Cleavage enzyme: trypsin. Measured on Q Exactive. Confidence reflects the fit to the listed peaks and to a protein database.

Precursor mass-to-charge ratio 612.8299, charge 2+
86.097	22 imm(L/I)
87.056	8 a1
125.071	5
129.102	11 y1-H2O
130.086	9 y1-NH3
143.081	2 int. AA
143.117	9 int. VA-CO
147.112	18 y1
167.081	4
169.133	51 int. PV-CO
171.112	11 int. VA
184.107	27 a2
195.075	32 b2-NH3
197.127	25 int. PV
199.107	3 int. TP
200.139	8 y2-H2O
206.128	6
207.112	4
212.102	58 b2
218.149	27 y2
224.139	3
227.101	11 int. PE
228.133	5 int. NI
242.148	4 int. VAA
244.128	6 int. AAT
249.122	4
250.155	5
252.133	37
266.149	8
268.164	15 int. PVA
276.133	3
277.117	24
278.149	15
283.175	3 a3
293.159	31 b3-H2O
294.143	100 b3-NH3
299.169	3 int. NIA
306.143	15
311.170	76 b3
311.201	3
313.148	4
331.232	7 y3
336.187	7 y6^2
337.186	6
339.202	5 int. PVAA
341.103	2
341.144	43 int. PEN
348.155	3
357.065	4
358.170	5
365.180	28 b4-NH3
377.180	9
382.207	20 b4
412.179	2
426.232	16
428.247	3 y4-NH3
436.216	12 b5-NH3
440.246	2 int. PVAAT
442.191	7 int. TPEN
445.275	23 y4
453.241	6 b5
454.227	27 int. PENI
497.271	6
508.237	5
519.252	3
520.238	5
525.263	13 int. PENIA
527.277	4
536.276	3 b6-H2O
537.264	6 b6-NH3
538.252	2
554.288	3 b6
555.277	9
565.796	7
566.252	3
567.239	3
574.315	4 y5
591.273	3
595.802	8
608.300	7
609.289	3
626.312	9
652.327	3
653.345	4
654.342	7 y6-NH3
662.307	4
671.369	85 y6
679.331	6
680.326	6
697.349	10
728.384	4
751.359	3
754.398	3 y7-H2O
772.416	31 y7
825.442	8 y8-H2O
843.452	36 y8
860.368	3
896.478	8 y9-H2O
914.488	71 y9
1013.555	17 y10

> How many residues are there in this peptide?
The peptide has 12 residues.

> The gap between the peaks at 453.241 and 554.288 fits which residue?
Measured gap 101.047 versus residue mass 101.048: a match to threonine (T).

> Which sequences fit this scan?
NPVAATPENIAK, confident, 99%